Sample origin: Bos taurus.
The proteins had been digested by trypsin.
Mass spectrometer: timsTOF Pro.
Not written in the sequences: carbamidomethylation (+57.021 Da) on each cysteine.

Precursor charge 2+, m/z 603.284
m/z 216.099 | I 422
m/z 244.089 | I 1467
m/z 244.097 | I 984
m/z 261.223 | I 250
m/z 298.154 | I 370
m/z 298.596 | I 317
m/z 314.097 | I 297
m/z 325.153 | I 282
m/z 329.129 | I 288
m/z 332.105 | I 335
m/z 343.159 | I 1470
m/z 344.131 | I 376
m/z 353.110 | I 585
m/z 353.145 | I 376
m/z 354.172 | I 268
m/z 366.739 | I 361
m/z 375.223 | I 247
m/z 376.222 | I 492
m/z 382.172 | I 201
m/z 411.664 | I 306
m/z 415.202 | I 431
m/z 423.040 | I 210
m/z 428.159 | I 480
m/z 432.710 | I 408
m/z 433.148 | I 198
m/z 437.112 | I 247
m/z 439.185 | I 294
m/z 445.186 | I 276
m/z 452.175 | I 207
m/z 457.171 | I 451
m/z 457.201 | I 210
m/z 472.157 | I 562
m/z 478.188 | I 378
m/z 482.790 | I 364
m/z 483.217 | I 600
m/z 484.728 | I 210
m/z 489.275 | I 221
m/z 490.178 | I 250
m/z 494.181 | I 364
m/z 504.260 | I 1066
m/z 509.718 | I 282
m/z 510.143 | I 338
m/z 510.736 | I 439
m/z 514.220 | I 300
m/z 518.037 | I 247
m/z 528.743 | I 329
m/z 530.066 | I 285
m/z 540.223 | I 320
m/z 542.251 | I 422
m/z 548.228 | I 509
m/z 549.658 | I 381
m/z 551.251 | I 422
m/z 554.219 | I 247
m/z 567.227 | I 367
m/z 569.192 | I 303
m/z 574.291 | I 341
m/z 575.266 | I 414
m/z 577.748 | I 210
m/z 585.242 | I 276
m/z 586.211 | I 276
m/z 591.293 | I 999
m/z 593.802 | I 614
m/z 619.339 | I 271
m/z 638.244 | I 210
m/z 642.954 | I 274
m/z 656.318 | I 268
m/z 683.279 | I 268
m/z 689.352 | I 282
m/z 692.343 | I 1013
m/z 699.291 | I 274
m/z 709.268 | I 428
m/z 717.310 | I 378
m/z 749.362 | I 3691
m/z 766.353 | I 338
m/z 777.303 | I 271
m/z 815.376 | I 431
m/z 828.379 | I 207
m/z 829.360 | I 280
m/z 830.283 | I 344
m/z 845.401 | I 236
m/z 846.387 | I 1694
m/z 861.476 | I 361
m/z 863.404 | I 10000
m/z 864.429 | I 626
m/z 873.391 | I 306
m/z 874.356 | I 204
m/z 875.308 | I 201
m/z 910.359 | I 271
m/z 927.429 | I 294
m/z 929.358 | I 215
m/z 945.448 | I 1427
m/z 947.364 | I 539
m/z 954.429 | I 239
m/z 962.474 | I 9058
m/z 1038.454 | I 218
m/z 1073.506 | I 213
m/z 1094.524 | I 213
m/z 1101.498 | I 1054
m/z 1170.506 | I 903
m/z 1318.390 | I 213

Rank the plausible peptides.
#1 NEVNGTSEDIK [99%]

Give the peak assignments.
- a(2), 216.10
- b(2), 244.09
- internal SED-H2O, 314.10
- b(3)-H2O, 325.15
- internal SED, 332.11
- b(3), 343.16
- y(3), 375.22
- b(4)-H2O, 439.19
- b(4), 457.20
- y(4), 504.26
- b(5), 514.22
- y(5), 591.29
- y(6), 692.34
- y(7), 749.36
- y(8)-H2O, 845.40
- y(8)-NH3, 846.39
- y(8), 863.40
- y(9)-NH3, 945.45
- y(9), 962.47
- y(10)-H2O, 1073.51

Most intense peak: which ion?
The peak at m/z 863.404 is y(8): the last 8 residues (NGTSEDIK), charge 1+.

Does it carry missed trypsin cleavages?
Missed cleavages: none.

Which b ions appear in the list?
b2, b3, b4 and b5.

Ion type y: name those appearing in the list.
y3, y4, y5, y6, y7, y8 and y9.